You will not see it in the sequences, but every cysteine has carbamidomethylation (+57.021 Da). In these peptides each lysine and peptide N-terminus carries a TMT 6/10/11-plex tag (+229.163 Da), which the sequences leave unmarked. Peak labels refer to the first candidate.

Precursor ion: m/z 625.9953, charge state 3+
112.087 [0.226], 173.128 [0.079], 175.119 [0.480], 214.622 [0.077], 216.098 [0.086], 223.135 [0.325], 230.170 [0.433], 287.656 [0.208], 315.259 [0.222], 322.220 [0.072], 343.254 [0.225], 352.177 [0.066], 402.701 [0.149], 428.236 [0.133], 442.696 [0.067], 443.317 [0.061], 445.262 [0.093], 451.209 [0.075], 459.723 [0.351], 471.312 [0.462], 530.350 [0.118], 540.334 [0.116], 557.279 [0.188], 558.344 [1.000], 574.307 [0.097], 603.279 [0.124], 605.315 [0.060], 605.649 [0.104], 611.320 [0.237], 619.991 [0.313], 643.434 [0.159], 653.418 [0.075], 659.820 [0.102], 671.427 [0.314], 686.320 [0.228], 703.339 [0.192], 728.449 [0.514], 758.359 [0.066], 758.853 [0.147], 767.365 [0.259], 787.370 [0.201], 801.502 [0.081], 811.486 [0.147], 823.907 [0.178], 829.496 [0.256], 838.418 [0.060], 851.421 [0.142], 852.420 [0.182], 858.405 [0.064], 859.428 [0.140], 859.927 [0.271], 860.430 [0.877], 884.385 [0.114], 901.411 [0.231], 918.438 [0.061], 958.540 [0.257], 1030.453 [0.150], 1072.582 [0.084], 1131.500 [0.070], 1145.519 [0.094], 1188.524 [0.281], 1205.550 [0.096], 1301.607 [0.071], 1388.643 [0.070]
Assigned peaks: b3 = 558.344 | b5 = 728.449 | y1 = 175.119 | b2 = 471.312 | cleaved tag = 230.170 | y7++ = 459.723 | y3++ = 223.135 | b4 = 671.427 | precursor-H2O+++ = 619.991 | y10-NH3 = 1188.524 | y13++ = 767.365 | b7 = 958.540 | b6 = 829.496 | y7-NH3 = 901.411 | y5-NH3 = 686.320 | Imm-R-NH3 = 112.087 | b1 = 343.254 | a1 = 315.259 | y4++ = 287.656 | y6-NH3 = 787.370 | y4-NH3 = 557.279 | a4 = 643.434 | y8-NH3 = 1030.453 | y6++ = 402.701 | b6-H2O = 811.486 | y13-NH3++ = 758.853 | y3-NH3 = 428.236 | y10++ = 603.279 | a3 = 530.350 | b3-H2O = 540.334 | y11++ = 659.820 | y4 = 574.307 | y10 = 1205.550 | y3 = 445.262 | int. QS = 216.098 | b8 = 1072.582 | a6 = 801.502 | y3-NH3++ = 214.622 | b4-H2O = 653.418 | y7-NH3++ = 451.209 | y11-NH3 = 1301.607 | y12-NH3 = 1388.643 | y9-NH3 = 1131.500 | y13-H2O++ = 758.359 | y5++ = 352.177 | y7 = 918.438 | a2 = 443.317
Matches:
#1 LQSIGTENTEENRR (99%)
PTMs: only the fixed ones; Error: -0.4 ppm; Matched intensity: 77%; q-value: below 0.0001; Observed mass: 1874.964 Da; Stretches of unproven order: N12-R13

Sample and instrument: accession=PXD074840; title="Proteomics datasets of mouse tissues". Biological source: Mus musculus. The sample: strain: C57BL/6N; sex: male and female mixed in TMT set. Protein digestion was performed with trypsin. Fragment spectra were generated by HCD and measured on Orbitrap Exploris 240.